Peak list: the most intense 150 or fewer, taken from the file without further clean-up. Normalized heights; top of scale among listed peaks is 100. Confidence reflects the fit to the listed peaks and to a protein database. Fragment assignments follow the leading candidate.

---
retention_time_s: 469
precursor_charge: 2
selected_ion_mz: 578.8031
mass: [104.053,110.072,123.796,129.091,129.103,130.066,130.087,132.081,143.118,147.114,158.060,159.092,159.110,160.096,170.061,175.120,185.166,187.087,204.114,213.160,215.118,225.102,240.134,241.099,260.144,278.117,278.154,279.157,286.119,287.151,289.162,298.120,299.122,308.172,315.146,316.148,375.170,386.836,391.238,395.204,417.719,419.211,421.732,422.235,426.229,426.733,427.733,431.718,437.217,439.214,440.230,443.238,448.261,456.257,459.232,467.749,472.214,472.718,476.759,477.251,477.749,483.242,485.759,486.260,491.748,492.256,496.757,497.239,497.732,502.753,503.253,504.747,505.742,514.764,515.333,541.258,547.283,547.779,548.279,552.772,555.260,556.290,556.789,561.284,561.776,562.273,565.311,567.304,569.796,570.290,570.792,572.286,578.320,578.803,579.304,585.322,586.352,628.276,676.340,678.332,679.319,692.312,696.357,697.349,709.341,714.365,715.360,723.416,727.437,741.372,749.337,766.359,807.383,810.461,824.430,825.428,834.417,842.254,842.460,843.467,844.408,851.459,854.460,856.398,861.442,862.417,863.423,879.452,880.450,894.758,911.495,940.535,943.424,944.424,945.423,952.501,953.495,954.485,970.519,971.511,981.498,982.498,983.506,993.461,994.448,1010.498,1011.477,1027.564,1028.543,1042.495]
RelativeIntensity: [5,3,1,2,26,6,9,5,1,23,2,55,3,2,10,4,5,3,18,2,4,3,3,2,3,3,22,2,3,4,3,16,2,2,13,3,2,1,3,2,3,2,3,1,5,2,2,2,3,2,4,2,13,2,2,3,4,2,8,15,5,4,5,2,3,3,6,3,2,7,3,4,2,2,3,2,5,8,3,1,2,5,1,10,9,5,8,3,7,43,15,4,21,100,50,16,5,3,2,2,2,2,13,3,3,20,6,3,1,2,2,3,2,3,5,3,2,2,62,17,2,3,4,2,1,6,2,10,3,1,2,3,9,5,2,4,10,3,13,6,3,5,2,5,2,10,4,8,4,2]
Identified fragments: 578.803: prec++, 842.460: y7, 159.092: Imm-W, 579.304: prec++ 13C, 570.290: prec-NH3++, 129.103: y1-H2O, 147.114: y1, 278.154: y2, 714.365: y6, 843.467: y7 13C, 298.120: b2-NH3, 585.322: y5, 477.251: y8-NH3++, 570.792: prec-NH3++ 13C, 448.261: y4, 970.519: y8, 315.146: b2, 696.357: y6-H2O, 879.452: b7, 953.495: y8-NH3, 1010.498: b8, 130.087: y1-NH3, 476.759: y8-H2O++, 569.796: prec-H2O++, 862.417: b7-NH3, 982.498: a8, 477.749: y8-NH3++ 13C, 993.461: b8-NH3, 485.759: y8++, 104.053: Imm-M, 287.151: a2, 952.501: y8-H2O, 572.286: b4, 440.230: b7++, 766.359: b6, 437.217: internal-EHGI, 110.072: Imm-H, 851.459: a7, 709.341: b5, 880.450: b7 13C, 260.144: y2-H2O, 497.239: b8-NH3++, 391.238: y3, 316.148: b2 13C, 421.732: y7++, 160.096: Imm-W 13C, 375.170: b6-NH3++, 308.172: internal-HGI, 983.506: a8 13C, 749.337: b6-NH3, 395.204: internal-KEH, 431.718: b7-NH3++, 863.423: b7-NH3 13C, 299.122: b2-NH3 13C, 439.214: internal-HGIM, 486.260: y8++ 13C, 692.312: b5-NH3, 555.260: b4-NH3, 279.157: y2 13C, 443.238: b3, 861.442: b7-H2O, 422.235: y7++ 13C
Candidate: WQKEHGIMK, 99%
Matched intensity: 67% | Cleavages seen: 8 of 8 | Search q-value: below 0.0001 | Protein: 2-oxoglutarate synthase subunit KorB (DEACI_2106, A0A8S0W836) | Residues: 221-229 | Protein's organism: Acididesulfobacillus acetoxydans | Measured neutral mass: 1155.592 Da | Residues the ladder does not order: none

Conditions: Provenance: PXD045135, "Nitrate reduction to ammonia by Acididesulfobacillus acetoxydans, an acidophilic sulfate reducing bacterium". The analysed material came from Acididesulfobacillus acetoxydans. Conditions of this sample: strain: DSM 29876; material: cells; medium: anoxic basal medium with glycerol and yeast extract; time: mid-exponential phase; treatment: nitrate as electron acceptor (20 mM nitrate). The digesting enzyme was trypsin. Tandem mass spectra were obtained on Orbitrap Exploris 480 by means of HCD fragmentation.